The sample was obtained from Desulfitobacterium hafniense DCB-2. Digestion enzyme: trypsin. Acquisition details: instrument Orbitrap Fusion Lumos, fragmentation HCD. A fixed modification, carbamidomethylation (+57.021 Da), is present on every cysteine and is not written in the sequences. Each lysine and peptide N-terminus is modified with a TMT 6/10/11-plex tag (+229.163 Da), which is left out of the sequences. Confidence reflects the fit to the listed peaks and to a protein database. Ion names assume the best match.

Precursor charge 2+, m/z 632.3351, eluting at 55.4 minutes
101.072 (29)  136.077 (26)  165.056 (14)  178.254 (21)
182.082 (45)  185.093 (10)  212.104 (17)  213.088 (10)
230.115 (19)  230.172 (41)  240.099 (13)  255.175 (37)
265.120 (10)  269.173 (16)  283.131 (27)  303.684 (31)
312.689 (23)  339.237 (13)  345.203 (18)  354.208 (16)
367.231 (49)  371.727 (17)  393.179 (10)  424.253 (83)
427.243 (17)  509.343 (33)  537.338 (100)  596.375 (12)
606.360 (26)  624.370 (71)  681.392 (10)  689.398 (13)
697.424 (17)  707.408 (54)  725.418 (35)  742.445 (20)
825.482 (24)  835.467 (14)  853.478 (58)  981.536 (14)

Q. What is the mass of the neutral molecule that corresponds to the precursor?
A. 1262.656 Da, the result of (m/z minus 1.00728) times 2.

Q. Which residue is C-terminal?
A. Y (tyrosine).

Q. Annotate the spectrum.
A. 182.082 y(1)+ +Y; 283.131 y(2)+ +T; 367.231 b(1)+ +H; 424.253 b(2)+ +G; 537.338 b(3)+ +L; 624.370 b(4)+ +S; 312.689 b(4)++; 725.418 b(5)+ +T; 853.478 b(6)+ +Q; 427.243 b(6)++; 981.536 b(7)+ +Q; 265.120 y(2)-H2O+; 393.179 y(3)-H2O+; 606.360 b(4)-H2O+; 303.684 b(4)-H2O++; 707.408 b(5)-H2O+; 354.208 b(5)-H2O++; 835.467 b(6)-H2O+; 339.237 a(1)+; 509.343 a(3)+; 596.375 a(4)+; 697.424 a(5)+; 825.482 a(6)+; 212.104 int(TQ-H2O); 230.115 int(TQ); 101.072 immonium Q; 136.077 immonium Y; 230.172 tag ion

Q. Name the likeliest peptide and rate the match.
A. HGLSTQQTY
Confidence: 99%
Other possibilities: none

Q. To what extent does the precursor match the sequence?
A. Error +7.8 ppm vs. calculated m/z 632.3302.

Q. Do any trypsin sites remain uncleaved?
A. Count: 0.

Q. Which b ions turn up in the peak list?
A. b1, b2, b3, b4, b5, b6 and b7.

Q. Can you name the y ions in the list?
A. y1 and y2.